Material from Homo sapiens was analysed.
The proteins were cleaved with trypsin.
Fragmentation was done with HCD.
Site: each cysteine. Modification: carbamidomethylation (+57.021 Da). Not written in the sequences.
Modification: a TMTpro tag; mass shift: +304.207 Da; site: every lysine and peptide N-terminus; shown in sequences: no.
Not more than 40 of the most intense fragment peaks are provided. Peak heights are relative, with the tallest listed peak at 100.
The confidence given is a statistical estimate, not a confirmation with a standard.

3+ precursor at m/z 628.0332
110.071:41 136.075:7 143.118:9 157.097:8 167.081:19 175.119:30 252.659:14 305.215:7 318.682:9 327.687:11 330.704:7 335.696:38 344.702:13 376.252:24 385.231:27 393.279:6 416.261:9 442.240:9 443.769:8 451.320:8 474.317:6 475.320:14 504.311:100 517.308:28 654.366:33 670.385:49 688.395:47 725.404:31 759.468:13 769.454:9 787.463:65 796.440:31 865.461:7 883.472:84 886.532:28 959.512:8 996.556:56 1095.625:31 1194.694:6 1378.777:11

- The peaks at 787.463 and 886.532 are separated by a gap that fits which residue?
  Peak-to-peak difference 99.069; matches valine (V), residue mass 99.068.

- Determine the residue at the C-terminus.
  R, arginine.

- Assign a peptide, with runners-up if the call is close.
  AQPSVVLSAAHTVAAR
How sure: very strong
Alternatives: nothing close

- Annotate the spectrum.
  110.07: immonium H | 175.12: y(1) | 305.22: whole tag | 318.68: y(6)-H2O 2+ | 327.69: y(6) 2+ | 376.25: b(1) | 416.26: y(4) | 442.24: y(9) 2+ | 504.31: b(2) | 517.31: y(5) | 654.37: y(6) | 670.39: b(4)-H2O | 688.40: b(4) | 725.40: y(7) | 759.47: a(5) | 769.45: b(5)-H2O | 787.46: b(5) | 796.44: y(8) | 865.46: y(9)-H2O | 883.47: y(9) | 886.53: b(6) | 996.56: y(10) | 1095.63: y(11) | 1194.69: y(12) | 1378.78: y(14)

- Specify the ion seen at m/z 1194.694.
  The peak at m/z 1194.694 belongs to y(12), i.e. the last 12 residues (VVLSAAHTVAAR), charge 1+.

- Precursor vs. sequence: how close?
  Expected m/z 628.0325; deviation +1.1 ppm.

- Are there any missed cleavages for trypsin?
  None present.